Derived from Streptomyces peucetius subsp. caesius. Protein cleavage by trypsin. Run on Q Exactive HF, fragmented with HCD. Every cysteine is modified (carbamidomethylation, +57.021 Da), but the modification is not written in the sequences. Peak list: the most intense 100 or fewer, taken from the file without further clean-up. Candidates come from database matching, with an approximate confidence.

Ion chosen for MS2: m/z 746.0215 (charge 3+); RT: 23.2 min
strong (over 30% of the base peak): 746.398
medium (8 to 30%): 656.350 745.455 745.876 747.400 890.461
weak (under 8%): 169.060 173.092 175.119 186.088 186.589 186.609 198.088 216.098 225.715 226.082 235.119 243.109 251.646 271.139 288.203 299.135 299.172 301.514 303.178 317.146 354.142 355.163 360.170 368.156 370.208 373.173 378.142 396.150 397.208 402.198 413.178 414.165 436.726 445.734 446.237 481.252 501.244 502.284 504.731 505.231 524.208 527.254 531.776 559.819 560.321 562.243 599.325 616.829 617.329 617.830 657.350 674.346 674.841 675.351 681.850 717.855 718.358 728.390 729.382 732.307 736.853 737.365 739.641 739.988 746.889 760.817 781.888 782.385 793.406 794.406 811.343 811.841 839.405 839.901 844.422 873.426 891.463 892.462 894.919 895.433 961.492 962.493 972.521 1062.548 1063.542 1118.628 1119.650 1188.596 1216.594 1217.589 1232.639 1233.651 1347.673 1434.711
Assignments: 175.119 is y1, 303.178 is y2, 599.325 is y5, 656.350 is y6, 793.406 is y7, 397.208 is y7^2, 890.461 is y8, 445.734 is y8^2, 961.492 is y9, 481.252 is y9^2, 1062.548 is y10, 531.776 is y10^2, 1232.639 is y12, 616.829 is y12^2, 1347.673 is y13, 674.346 is y13^2, 1434.711 is y14, 717.855 is y14^2, 781.888 is y16^2, 839.405 is y17^2, 216.098 is b3, 317.146 is b4, 873.426 is y8-NH3, 894.919 is y18-NH3^2, 198.088 is b3-H2O, 299.135 is b4-H2O, 413.178 is b5-H2O, 414.165 is b5-NH3, 173.092 is int(AT), 235.119 is int(PH), 243.109 is int(NQ), 373.173 is int(SN(+0.98)GL), 446.237 is y8^2 13C, 617.329 is y12^2 13C, 617.830 is y12^2 13C2, 657.350 is y6 13C, 718.358 is y14^2 13C, 782.385 is y16^2 13C, 794.406 is y7 13C, 839.901 is y17^2 13C, 891.463 is y8 13C, 892.462 is y8 13C2, 962.493 is y9 13C, 1233.651 is y12 13C
Ranking:
1. GSATNQDGASN(+0.98)GLTAPHGPAQQR, 0.99
Mods: deamidation on N11 | Monoisotopic mass: 2235.0264 Da | Error: +7.2 ppm | Backbone bonds with an ion: 15 of 22 | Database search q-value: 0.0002 | Protein: Polyketide synthase (C4TAQ7) | Measured neutral mass: 2235.043 Da | Order not shown by the fragments: G1-A3, N5-Q6, G8-A9, G12-L13, P19-Q21